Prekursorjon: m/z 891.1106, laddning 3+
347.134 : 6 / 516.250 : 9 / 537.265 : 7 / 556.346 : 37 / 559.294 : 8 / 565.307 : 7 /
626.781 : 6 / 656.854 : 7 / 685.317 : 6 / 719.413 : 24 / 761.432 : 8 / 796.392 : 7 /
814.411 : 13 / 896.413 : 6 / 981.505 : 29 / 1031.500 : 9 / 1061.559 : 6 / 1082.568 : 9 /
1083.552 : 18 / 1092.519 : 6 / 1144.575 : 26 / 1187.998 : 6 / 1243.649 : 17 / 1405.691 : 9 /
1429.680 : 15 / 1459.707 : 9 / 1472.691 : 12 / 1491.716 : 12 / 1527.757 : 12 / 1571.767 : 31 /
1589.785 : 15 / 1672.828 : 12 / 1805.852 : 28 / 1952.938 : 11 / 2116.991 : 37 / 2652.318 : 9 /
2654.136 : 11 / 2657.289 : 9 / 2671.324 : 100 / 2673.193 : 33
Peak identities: 556.346 y5, 719.413 y6 +Y, 981.505 y8 +DF, 1082.568 y9 +T, 1527.757 y13, 1031.500 b9, 516.250 b9^2, 1144.575 b10 +L, 1243.649 b11 +V, 1589.785 b14 +C[Carbamidomethyl]SV, 1805.852 b16 +TD, 1952.938 b17 +F, 1472.691 b13-H2O, 1571.767 b14-H2O, 1672.828 b15-H2O, 2671.324 precursor
Peptide: TEALN[Deamidated]HHNLLVC[Carbamidomethyl]SVTDFYPAQIK
Match confidence: low, 45%
Alternative assignments: TEALNHHN[Deamidated]LLVC[Carbamidomethyl]SVTDFYPAQIK, very low, 35%; another sequence or form, very low, 20%
The doubt is over which residue is modified.
Observed mass: 2670.310 Da

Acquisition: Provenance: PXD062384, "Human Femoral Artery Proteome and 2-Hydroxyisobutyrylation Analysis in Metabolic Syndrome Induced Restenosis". Species of origin: Homo sapiens. Enzyme: trypsin. Analysis was carried out on timsTOF Pro. The software merged each recognised isotope cluster into one peak at charge 1.